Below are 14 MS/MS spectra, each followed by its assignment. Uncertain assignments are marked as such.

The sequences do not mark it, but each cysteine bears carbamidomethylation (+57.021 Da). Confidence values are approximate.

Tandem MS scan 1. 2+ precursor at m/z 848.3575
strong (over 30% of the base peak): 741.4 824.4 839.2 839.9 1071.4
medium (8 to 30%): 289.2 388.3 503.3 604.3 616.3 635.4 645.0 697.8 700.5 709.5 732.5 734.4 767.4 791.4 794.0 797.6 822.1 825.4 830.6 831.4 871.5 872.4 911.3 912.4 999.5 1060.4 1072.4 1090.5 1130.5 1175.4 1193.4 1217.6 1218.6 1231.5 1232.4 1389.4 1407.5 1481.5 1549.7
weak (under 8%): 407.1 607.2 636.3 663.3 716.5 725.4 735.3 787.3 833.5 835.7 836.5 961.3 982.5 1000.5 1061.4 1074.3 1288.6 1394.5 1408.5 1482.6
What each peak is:
y3 +GGR 289.2
y4 +V 388.3
y5 +D 503.3
y6 +T 604.3
y7 +Y 767.4
y8 +G 824.4
y10 +CS 1071.4
y11 +C 1231.5
y11^2 616.3
y12 +Y 1394.5
y12^2 697.8
y13 +S 1481.5
y13^2 741.4
b10 1193.4
b12 +DV 1407.5
b5-H2O 607.2
b9-H2O 1074.3
b10-H2O 1175.4
b12-H2O 1389.4
y9 or b8-H2O 911.3
precursor-H2O^2 839.2
y8 iso1 825.4
y10 iso1 1072.4
y11 iso1 1232.4
b12 iso1 1408.5
y13 iso1 1482.6
Best hit: TISYCCSGYTDVGGR
Estimated confidence: secure

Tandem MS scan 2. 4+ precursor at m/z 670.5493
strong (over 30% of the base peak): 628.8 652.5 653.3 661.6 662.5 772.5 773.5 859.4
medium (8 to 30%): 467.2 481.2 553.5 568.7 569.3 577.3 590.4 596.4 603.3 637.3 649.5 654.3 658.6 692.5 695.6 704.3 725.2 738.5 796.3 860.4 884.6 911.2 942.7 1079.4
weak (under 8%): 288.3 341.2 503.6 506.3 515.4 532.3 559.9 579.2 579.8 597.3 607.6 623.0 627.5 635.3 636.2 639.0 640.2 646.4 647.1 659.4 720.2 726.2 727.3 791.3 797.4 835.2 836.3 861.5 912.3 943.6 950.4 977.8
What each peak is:
y3 +YER 467.2
y4 +E 596.4
y5 +E 725.2
y6 +A 796.3
y7 +D 911.2
y9^2 +PQ 568.7
b12^2 692.5
b13^2 +C 772.5
b15^3 +PQ 590.4
b16^3 +D 628.8
b17^3 +A 652.5
b18^3 +E 695.6
b19^3 +E 738.5
y11-H2O^2 704.3
y4 iso1 597.3
y5 iso1 726.2
y6 iso1 797.4
y7 iso1 912.3
Best hit: LLHPTDTHQNPECPQDAEEYER
Estimated confidence: probable

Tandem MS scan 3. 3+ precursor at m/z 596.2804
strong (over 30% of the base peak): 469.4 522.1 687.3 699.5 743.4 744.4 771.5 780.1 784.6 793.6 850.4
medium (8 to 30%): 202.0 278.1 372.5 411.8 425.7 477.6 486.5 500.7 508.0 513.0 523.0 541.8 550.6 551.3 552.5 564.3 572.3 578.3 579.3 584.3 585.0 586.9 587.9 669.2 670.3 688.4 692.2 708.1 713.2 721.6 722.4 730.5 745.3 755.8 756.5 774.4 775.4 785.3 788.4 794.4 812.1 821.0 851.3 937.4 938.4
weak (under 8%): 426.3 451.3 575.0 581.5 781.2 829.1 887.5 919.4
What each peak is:
y5 572.3
y13^2 793.6
b2 +SN 202.0
b13^2 771.5
b14^2 +V 821.0
y7^2 or b7^2 425.7
y8^2 or b8^2 469.4
b9-H2O^2 or y9-H2O^2 541.8
b9^2 or y9^2 550.6
b6-NH3 or y6-NH3 670.3
y8 or b8 937.4
Best hit: SNPDSWYSYDNLVVK
Estimated confidence: secure

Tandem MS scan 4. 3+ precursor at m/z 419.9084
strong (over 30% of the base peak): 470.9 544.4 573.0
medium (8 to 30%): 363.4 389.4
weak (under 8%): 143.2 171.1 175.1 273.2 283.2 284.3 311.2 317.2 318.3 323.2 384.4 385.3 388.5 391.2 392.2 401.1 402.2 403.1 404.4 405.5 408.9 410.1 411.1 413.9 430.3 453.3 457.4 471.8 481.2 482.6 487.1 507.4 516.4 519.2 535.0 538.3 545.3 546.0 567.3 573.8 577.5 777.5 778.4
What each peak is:
y4 430.3
y7 +PIH 777.5
y7^2 389.4
y8^2 +Y 470.9
y9^2 +F 544.4
y9^3 363.4
y10^2 +G 573.0
b2 +LG 171.1
b3 +F 318.3
precursor-H2O^3 413.9
y7 iso1 778.4
Best hit: LGFYPIHLAAR
Estimated confidence: secure

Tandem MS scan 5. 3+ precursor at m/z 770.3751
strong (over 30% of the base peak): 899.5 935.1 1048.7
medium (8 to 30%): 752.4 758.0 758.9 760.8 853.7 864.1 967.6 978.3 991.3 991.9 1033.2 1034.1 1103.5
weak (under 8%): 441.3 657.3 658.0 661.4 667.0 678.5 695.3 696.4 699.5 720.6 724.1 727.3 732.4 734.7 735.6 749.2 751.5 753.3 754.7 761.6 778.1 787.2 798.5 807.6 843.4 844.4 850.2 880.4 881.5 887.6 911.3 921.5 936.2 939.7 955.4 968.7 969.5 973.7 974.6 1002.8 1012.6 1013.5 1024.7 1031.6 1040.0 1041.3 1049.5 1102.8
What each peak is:
y14^2 864.1
y15^2 +A 899.5
y16^2 +A 935.1
y17^2 +L 991.3
y18^2 +N 1048.7
b4 441.3
Best hit: NVNLAAMDEDYLYHLALDTK
Estimated confidence: probable

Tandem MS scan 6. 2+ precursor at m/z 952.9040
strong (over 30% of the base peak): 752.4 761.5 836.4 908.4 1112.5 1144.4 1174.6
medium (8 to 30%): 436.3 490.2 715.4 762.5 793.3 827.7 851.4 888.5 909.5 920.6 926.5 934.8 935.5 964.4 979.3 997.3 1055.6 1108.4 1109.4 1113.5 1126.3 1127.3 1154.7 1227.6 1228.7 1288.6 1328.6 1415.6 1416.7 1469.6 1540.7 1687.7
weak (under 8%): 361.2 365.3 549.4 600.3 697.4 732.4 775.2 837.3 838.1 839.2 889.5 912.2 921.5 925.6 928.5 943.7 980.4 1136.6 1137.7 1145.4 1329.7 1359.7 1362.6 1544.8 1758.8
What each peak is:
y3 +FAK 365.3
y4 +A 436.3
y5 +L 549.4
y7 +PD 761.5
y8 +M(ox) 908.4
y9 +F 1055.6
y10 +G 1112.5
y11 +D 1227.6
y12 +T 1328.6
y13 +S 1415.6
y14 +E 1544.8
b3 +CAE 361.2
b4 +E 490.2
b7 +STD 793.3
b9 +GF 997.3
b10 +M(ox) 1144.4
b13 +PDL 1469.6
b14 +A 1540.7
b15 +F 1687.7
b16 +A 1758.8
b7-H2O 775.2
b9-H2O 979.3
b10-H2O 1126.3
y7 iso1 762.5
y8 iso1 909.5
y10 iso1 1113.5
b10-H2O iso1 1127.3
b10 iso1 1145.4
y11 iso1 1228.7
y12 iso1 1329.7
y13 iso1 1416.7
Best hit: CAEESTDGFM(ox)PDLAFAK
Estimated confidence: secure

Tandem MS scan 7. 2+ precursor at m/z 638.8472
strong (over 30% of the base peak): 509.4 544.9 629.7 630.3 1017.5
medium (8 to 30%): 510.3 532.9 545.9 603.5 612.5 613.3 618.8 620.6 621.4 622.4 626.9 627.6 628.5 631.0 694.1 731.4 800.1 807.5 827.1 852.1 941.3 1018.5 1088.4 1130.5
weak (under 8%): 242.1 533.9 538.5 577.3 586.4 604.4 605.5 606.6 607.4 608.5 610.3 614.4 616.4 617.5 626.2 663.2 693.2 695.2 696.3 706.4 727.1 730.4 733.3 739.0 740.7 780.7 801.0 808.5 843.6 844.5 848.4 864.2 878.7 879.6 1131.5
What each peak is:
y7 807.5
y9 +PI 1017.5
y9^2 509.4
y10 +A 1088.4
y10^2 544.9
b11 1130.5
b3-H2O 242.1
b7-NH3 730.4
precursor-H2O^2 629.7
y7 iso1 808.5
y9 iso1 1018.5
b11 iso1 1131.5
Best hit: STAPINYVQGVK
Estimated confidence: probable

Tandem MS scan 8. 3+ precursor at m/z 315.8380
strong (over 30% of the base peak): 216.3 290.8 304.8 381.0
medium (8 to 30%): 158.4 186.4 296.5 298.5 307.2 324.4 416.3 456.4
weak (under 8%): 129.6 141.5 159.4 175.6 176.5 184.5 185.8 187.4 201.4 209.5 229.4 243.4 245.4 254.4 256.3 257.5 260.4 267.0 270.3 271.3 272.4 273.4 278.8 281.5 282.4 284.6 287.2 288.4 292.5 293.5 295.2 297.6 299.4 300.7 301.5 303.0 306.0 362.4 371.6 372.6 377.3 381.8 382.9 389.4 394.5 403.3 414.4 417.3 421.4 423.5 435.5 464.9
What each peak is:
y6^2 324.4
y7^2 +L 381.0
y8^2 +A 416.3
b2 +NA 186.4
b4 +LD 414.4
Best hit: NALDDAAKK
Estimated confidence: probable

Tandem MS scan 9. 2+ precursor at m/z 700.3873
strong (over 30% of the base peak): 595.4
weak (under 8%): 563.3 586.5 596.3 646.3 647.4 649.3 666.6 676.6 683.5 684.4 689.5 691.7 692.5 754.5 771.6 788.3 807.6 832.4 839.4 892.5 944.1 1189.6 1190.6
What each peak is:
y5 646.3
Best hit: LVVQEGQPVQFR
Estimated confidence: uncertain

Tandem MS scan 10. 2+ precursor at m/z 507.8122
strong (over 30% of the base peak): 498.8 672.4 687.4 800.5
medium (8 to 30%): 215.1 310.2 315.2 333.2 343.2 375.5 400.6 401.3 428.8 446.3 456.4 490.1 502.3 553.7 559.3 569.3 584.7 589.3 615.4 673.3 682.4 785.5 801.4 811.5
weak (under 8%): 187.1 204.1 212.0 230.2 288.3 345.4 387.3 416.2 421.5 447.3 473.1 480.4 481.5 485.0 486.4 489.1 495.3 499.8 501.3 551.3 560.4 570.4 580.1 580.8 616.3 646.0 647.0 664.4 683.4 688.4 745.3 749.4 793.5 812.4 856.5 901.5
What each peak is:
y2 +GK 204.1
y3 +E 333.2
y4 +I 446.3
y5 +I 559.3
y6 +Q 687.4
y7 +I 800.5
y7^2 400.6
y8 +T 901.5
b2 +LT 215.1
b4 +IQ 456.4
b5 +I 569.3
b6 +I 682.4
b7 +E 811.5
b3-H2O 310.2
b5-H2O 551.3
b6-H2O 664.4
b7-H2O 793.5
precursor-H2O^2 498.8
y4 iso1 447.3
y5 iso1 560.4
b5 iso1 570.4
b6 iso1 683.4
y6 iso1 688.4
y7 iso1 801.4
b7 iso1 812.4
Best hit: LTIQIIEGK
Estimated confidence: secure

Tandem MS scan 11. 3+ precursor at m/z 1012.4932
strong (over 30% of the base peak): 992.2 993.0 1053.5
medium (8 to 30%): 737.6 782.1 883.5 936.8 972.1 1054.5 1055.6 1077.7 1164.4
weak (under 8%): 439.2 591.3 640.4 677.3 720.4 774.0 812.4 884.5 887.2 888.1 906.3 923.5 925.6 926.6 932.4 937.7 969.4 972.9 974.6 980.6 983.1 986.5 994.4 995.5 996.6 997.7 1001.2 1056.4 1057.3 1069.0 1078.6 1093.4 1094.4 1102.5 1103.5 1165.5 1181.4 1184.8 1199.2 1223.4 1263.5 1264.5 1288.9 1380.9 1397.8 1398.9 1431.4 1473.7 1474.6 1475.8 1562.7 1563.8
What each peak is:
y4 591.3
y5 +E 720.4
y8 +DEE 1093.4
y9 +A 1164.4
y10 +V 1263.5
y12 +PI 1473.7
y17^2 992.2
b5 640.4
b7 +GD 812.4
b8 +I 925.6
b9 +Q 1053.5
b14 1562.7
b14^2 782.1
b17^2 +PIV 936.8
b18^2 +A 972.1
b13-H2O^2 or y12^2 737.6
b8 iso1 926.6
b9 iso1 1054.5
y8 iso1 1094.4
y9 iso1 1165.5
y10 iso1 1264.5
y12 iso1 1474.6
b14 iso1 1563.8
Best hit: RLQEIGDIQPPEDAPIVADEEEEWTR
Estimated confidence: secure

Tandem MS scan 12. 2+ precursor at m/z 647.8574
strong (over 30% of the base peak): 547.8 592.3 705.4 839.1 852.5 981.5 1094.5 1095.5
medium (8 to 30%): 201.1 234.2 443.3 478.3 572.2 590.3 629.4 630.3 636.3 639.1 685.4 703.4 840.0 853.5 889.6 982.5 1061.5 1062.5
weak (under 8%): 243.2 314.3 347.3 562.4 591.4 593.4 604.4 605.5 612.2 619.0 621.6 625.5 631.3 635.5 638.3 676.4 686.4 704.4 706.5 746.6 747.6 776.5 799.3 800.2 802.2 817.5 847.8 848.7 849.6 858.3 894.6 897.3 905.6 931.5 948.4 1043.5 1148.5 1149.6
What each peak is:
y2 +SK 234.2
y3 +I 347.3
y4 +M 478.3
y5 +N 592.3
y6 +I 705.4
y7 +F 852.5
y8 +E 981.5
y9 +I 1094.5
y9^2 547.8
b2 +TV 201.1
b3 +I 314.3
b4 +E 443.3
b5 +F 590.3
b6 +I 703.4
b7 +N 817.5
b8 +M 948.4
b9 +I 1061.5
b10 +S 1148.5
b5-H2O 572.2
b6-H2O 685.4
b8-NH3 931.5
b9-H2O 1043.5
a5 562.4
precursor-H2O^2 639.1
b5 iso1 591.4
y5 iso1 593.4
b6-H2O iso1 686.4
b6 iso1 704.4
y6 iso1 706.5
y7 iso1 853.5
y8 iso1 982.5
b9 iso1 1062.5
y9 iso1 1095.5
b10 iso1 1149.6
Best hit: TVIEFINMISK
Estimated confidence: secure

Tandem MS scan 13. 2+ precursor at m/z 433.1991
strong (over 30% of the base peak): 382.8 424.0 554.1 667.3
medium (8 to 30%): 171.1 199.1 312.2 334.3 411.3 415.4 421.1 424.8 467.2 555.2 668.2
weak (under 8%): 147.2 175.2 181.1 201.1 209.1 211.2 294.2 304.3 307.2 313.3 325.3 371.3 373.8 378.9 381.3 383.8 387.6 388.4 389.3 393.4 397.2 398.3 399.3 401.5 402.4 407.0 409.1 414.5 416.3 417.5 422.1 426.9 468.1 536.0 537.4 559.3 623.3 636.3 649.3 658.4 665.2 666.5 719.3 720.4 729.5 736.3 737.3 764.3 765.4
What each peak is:
y3 +CCK 467.2
y4 +S 554.1
y5 +L 667.3
y5^2 334.3
y6 +P 764.3
y6^2 382.8
b2 +TP 199.1
b3 +L 312.2
b4 +S 399.3
b3-H2O 294.2
a2 171.1
precursor-H2O^2 424.0
y3 iso1 468.1
y4 iso1 555.2
y5 iso1 668.2
y6 iso1 765.4
Best hit: TPLSCCK
Estimated confidence: secure

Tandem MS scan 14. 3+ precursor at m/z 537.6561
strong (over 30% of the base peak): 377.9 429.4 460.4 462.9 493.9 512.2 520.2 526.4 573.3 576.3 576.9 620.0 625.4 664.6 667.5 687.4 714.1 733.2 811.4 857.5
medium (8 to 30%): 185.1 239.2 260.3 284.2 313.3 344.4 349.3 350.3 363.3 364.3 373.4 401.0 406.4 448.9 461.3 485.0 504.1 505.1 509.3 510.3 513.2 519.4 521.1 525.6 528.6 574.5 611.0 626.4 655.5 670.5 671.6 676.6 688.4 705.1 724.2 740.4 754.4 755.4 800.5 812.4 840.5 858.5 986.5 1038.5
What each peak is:
y2 +LK 260.3
y3 +L 373.4
y4 +S 460.4
y5 +L 573.3
y6 +N 687.4
y6^2 344.4
y7 +L 800.5
y7^2 401.0
y8 +G 857.5
y8^2 429.4
y9 +E 986.5
y9^2 493.9
y12^2 +PMI 664.6
y13^2 +V 714.1
b2 +IA 185.1
b3 +V 284.2
b5 +PM 512.2
b6 +I 625.4
b7 +E 754.4
b7^2 377.9
b8 +G 811.4
b8^2 406.4
b9^2 +L 462.9
b10 +N 1038.5
b10^2 520.2
b11^2 +L 576.3
b12^2 +S 620.0
b13^2 +L 676.6
b14^2 +L 733.2
y8-NH3 840.5
y9-H2O^2 485.0
y12-H2O^2 655.5
b4-H2O 363.3
b12-H2O^2 611.0
b13-H2O^2 667.5
y4 iso1 461.3
b5 iso1 513.2
y5 iso1 574.5
b6 iso1 626.4
y6 iso1 688.4
b8 iso1 812.4
y8 iso1 858.5
Best hit: IAVPMIEGLNLSLLK
Estimated confidence: secure

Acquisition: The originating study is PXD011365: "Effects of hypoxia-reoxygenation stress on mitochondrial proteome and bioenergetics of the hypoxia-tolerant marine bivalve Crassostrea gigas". The sample was taken from Magallana gigas. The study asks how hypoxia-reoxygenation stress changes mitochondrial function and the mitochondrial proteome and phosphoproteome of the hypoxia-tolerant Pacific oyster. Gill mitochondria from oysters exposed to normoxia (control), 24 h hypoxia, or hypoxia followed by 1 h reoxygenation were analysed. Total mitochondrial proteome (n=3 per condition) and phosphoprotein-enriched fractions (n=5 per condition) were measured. Protein cleavage by trypsin. Fragment m/z values are accurate only to about 0.5.